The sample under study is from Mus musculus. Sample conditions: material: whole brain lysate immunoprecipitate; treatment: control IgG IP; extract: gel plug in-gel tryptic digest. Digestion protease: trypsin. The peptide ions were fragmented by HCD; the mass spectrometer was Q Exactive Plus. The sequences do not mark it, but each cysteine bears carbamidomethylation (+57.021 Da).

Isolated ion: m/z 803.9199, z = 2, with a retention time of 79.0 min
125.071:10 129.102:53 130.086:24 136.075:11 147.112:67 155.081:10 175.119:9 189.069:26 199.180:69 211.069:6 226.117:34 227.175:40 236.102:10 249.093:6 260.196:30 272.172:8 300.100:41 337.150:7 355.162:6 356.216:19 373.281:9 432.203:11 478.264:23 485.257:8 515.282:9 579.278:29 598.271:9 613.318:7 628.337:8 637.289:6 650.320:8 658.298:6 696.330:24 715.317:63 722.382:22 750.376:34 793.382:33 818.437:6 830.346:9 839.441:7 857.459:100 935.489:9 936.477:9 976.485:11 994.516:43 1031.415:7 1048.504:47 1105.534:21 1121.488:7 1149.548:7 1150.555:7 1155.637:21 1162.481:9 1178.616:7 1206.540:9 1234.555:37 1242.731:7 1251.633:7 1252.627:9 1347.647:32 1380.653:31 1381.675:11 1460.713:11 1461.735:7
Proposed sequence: LIQ[+0.9840]EQHPEEELIK
Confidence: secure, 99%
Close rivals: none
PTMs: deamidation on Q3; Formula: C71H115N17O25; Monoisotopic mass: 1605.8250 Da; Share of listed intensity explained: 55%; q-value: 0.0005; From protein: Spectrin alpha chain, non-erythrocytic 1 (Sptan1, P16546); Position in protein: 215-227; Species: Mus musculus; Measured neutral mass: 1605.825 Da; Stretches of unproven order: P7-E8
What each peak is: 129.102 y1-H2O | 130.086 y1-NH3 | 147.112 y1 | 199.180 a2 | 227.175 b2 | 260.196 y2 | 356.216 b3 | 373.281 y3 | 485.257 b4 | 598.271 int PEEEL | 613.318 b5 | 722.382 a6 | 750.376 b6 | 839.441 y7-H2O | 857.459 y7 | 976.485 b8 | 994.516 y8 | 1105.534 b9 | 1234.555 b10 | 1251.633 y10 | 1252.627 y10+i | 1347.647 b11 | 1380.653 y11 | 1460.713 b12